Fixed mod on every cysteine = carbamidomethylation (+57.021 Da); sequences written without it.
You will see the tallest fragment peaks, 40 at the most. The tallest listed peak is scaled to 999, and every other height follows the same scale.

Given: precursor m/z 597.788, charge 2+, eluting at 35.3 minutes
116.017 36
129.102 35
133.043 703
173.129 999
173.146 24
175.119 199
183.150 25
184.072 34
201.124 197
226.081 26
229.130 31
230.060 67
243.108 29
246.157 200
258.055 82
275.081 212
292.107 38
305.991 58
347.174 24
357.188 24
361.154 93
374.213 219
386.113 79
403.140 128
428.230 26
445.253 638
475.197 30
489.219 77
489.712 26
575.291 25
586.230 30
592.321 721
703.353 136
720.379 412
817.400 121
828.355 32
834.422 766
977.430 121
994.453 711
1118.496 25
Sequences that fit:
1. SLCNQFAQAR, very high
Modifications: only the fixed ones; Calculated monoisotopic mass: 1193.5611 Da; Protein match: Spore coat peptide assembly protein CotJB 2 (cotJB2, Q181Y6); Neutral mass: 1193.561 Da; Cleavage: one end was not made by the enzyme
What each peak is:
* 133.043 = Imm-C(cam)
* 173.129 = a2
* 175.119 = y1
* 201.124 = b2
* 229.130 = y2-NH3
* 243.108 = int NQ
* 246.157 = y2
* 275.081 = int CN
* 347.174 = int QFA
* 357.188 = y3-NH3
* 361.154 = b3
* 374.213 = y3
* 403.140 = int CNQ
* 428.230 = y4-NH3
* 445.253 = y4
* 475.197 = b4
* 489.219 = y8-NH3++
* 575.291 = y5-NH3
* 586.230 = b5-NH3
* 592.321 = y5
* 703.353 = y6-NH3
* 720.379 = y6
* 817.400 = y7-NH3
* 834.422 = y7
* 977.430 = y8-NH3
* 994.453 = y8

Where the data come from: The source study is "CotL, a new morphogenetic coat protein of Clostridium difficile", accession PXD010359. Material from Clostridioides difficile 630 was analysed. Sample conditions: strain: 630; material: spores; extract: total spore proteins, urea 8 M. Enzyme used for proteolysis: trypsin. The peptide ions were fragmented by HCD; the mass spectrometer was Q Exactive HF.